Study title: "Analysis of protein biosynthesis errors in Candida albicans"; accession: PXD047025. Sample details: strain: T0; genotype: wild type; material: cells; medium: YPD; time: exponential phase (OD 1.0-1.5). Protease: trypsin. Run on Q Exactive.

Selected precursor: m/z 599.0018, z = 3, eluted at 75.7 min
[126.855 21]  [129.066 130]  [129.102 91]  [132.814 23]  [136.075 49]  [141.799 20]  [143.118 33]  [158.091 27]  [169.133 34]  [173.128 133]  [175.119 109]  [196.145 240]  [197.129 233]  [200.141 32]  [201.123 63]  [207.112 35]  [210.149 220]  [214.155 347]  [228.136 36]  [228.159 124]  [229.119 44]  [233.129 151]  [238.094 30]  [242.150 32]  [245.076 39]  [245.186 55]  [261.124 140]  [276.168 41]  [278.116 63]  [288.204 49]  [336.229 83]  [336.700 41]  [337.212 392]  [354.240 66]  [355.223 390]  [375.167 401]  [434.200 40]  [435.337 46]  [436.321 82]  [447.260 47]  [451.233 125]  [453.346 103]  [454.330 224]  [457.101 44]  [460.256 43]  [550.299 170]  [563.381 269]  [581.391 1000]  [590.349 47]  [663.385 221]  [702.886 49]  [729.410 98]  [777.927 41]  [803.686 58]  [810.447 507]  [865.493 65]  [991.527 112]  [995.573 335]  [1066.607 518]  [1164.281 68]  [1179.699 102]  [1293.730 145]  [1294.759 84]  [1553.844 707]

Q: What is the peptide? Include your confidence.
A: QIPYNIAK(+57.02)FLVFER
Chance of being right: 90%

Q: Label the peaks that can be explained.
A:
ion	m/z
y1	175.119
y3	451.233
y4	550.299
y5	663.385
y6	810.447
y7	995.573
y8	1066.607
y9	1179.699
y9(2+)	590.349
y10	1293.730
y12	1553.844
b2	242.150
y1-NH3	158.091
y3-NH3	434.200
a2	214.155
internal PYN	375.167
imm(Y)	136.075

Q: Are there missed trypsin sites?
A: None were missed.

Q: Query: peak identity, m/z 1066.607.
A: The signal at m/z 1066.607 corresponds to y8, namely the last 8 residues (AKFLVFER), charge 1+.

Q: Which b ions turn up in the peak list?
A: b2.

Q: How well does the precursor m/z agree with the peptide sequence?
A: The error is +0.4 ppm, given a calculated m/z of 599.0016.